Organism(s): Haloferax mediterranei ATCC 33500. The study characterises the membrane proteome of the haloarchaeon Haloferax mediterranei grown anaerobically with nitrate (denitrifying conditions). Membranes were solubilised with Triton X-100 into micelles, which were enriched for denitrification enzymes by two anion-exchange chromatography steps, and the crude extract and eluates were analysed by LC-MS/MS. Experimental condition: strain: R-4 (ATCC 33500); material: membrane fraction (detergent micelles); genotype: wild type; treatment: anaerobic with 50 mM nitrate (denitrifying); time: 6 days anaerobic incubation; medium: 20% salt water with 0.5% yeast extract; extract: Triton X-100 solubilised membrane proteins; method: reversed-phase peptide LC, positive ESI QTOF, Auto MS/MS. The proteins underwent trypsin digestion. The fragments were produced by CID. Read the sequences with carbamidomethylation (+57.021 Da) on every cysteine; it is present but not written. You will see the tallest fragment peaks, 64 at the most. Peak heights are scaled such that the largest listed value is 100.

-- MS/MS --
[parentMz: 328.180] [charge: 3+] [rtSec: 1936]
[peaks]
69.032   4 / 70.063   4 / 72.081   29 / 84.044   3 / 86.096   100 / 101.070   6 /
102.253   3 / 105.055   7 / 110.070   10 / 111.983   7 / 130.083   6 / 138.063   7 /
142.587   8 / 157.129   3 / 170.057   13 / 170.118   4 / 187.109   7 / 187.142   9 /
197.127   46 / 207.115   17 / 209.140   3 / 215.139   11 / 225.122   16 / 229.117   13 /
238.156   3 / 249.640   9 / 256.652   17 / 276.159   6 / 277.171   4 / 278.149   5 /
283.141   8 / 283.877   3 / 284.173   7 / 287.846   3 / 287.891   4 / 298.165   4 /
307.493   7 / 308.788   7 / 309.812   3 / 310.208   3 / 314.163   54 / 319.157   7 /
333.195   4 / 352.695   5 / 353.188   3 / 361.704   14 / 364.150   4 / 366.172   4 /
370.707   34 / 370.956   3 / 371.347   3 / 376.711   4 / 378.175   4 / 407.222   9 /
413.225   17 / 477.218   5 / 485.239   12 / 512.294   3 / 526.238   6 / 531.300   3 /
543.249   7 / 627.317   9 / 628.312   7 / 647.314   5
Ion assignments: 413.225 [y3], 207.115 [y3^2], 512.294 [y4], 256.652 [y4^2], 627.317 [y5], 314.163 [y5^2], 370.707 [y6^2], 361.704 [y6-H2O^2], 225.122 [b2-H2O], 215.139 [a2], 229.117 [internal LD], 72.081 [immonium V], 84.044 [immonium E-H2O], 86.096 [immonium L/I], 110.070 [immonium H]
Top hit: EILDVHTR
Reliability: 0.90
Monoisotopic mass: 981.5243 Da; Intensity explained: 53%; Bonds covered: 4 of 7; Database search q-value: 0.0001; Observed mass: 981.518 Da; Stretches of unproven order: E1-I2, H6-R8